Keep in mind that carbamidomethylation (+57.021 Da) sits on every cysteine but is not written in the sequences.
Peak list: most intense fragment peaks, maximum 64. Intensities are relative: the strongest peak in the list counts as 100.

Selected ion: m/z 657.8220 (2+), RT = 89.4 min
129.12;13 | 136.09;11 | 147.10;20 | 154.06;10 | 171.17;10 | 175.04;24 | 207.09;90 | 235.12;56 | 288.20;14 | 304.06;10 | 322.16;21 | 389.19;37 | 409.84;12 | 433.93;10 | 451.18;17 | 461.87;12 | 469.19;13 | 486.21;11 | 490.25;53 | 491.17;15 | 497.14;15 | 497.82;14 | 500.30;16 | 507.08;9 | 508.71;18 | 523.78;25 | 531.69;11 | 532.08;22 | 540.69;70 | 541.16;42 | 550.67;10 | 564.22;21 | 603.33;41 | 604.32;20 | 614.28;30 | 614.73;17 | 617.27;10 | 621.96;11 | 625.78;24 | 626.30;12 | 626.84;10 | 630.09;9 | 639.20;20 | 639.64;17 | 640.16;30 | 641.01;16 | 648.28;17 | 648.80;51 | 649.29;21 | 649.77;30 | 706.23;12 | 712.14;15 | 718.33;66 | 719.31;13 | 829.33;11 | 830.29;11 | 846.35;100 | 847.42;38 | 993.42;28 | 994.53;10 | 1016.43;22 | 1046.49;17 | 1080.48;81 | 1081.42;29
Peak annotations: y1+ 175.04, y2+ 288.20, y3+ 389.19, y4+ 490.25, y5+ 603.33, y6+ 718.33, y7+ 846.35, y8+ 993.42, y9+ 1080.48, y9++ 540.69, y10++ 614.28, b2+ 235.12, b3+ 322.16, b4+ 469.19, b6+ 712.14, b3-H2O+ 304.06, b4-H2O+ 451.18, a2+ 207.09, p-H2O++ 648.80, y4+ 13C 491.17, y5+ 13C 604.32, y6+ 13C 719.31, y7+ 13C 847.42, y8+ 13C 994.53, y9+ 13C 1081.42
Match: SFSM[Oxidation]QDLTTIR
Probability correct: 0.99
Chemical formula: C55H91N15O20S
Theoretical neutral mass: 1313.6286 Da
Error: +0.7 ppm
Matched intensity: 60%
Bond coverage: 10 of 10
From protein: Receptor expression-enhancing protein 1 (Reep1, Q8BGH4)
Location: 150-160
Organism: Mus musculus

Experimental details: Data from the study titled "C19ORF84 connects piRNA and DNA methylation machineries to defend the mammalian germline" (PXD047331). Taxon: Mus musculus. The peptides result from digestion with trypsin. Instrument: Orbitrap Fusion Lumos; fragmentation: HCD. Fragment tolerance: 0.5 m/z.